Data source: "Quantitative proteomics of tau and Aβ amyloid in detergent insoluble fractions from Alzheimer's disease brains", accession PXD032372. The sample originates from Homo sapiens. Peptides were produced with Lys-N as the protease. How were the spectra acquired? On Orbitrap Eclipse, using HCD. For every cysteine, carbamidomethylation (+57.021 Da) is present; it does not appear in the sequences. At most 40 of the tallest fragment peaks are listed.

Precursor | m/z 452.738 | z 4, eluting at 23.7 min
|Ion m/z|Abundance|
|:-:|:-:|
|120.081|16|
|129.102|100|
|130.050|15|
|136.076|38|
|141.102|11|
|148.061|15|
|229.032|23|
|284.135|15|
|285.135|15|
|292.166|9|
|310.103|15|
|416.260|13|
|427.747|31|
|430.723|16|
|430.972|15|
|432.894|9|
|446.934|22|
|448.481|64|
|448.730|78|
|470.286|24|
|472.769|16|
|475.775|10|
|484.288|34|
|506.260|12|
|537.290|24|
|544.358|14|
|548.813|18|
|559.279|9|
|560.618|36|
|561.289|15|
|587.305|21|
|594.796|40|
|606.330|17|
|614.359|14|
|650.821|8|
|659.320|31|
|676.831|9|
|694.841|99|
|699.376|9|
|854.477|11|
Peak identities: y5 at 561.29, y8^2 +VQR at 472.77, y9^2 +E at 537.29, y10^2 +D at 594.80, y11^2 +E at 659.32, y12^2 +A at 694.84, y13^3 +K at 506.26, y14^3 +Y at 560.62, b2 +KY at 292.17, y6-H2O at 699.38, y11-NH3^2 at 650.82, precursor-NH3^4 at 448.48, imm Y at 136.08, precursor-NH3^4 iso1 at 448.73
ID: KYKAEDEVQRERVSA 99%
Modified residues: none | Elemental formula: C76H126N24O27 | Share of listed intensity explained: 48% | Bond coverage: 8 of 14 | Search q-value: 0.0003 | Observed mass: 1806.923 Da | Order not fixed by the main ion series: V8-R10, E11-A15